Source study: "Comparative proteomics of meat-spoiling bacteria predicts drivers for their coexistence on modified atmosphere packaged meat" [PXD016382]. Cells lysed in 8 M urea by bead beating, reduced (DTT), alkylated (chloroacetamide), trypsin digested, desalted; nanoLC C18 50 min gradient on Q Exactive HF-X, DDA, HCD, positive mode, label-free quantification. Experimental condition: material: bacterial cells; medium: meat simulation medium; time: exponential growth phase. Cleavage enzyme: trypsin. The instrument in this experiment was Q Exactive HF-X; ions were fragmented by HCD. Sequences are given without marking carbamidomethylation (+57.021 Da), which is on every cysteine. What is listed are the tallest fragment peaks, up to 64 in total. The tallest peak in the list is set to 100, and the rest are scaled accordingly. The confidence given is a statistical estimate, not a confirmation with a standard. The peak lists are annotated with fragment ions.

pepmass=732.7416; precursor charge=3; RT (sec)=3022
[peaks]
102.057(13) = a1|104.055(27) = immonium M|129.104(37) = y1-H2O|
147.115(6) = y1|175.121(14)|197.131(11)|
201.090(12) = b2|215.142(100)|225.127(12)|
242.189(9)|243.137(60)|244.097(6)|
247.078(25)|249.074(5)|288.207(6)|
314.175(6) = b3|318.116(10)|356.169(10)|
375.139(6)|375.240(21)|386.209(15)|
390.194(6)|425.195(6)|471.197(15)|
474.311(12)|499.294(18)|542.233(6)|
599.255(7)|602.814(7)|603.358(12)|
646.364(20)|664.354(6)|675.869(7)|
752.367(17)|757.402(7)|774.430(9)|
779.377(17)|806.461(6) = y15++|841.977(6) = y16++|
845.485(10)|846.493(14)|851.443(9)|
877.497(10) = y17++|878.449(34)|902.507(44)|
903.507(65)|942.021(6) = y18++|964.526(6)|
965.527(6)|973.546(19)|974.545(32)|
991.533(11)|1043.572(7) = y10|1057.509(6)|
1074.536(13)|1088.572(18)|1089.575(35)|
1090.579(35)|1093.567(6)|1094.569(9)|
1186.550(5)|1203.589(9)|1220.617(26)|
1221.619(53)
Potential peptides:
1. EAIEAAIQQAKPNDVVMIAGK [0.90]
Mods: none
Calculated monoisotopic mass: 2195.1620 Da
Mass error: +18.6 ppm
Intensity explained: 13%
Cleavages seen: 7 of 20
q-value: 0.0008
From protein: UDP-N-acetylmuramoyl-L-alanyl-D-glutamate--2,6-diaminopimelate ligase (murE, A0A7Z8CWH6)
Organism: Carnobacterium divergens
Precursor neutral mass: 2195.203 Da
Likely interfering peptide: EIMDAGIEEVSIR, charge 2, m/z 731.38; its peaks: y1 175.121, b2 243.137, y2 288.207, y3 375.240, y4 474.311, y5 603.358, y7 845.485, y8 902.507, y9 973.546, y10 1088.572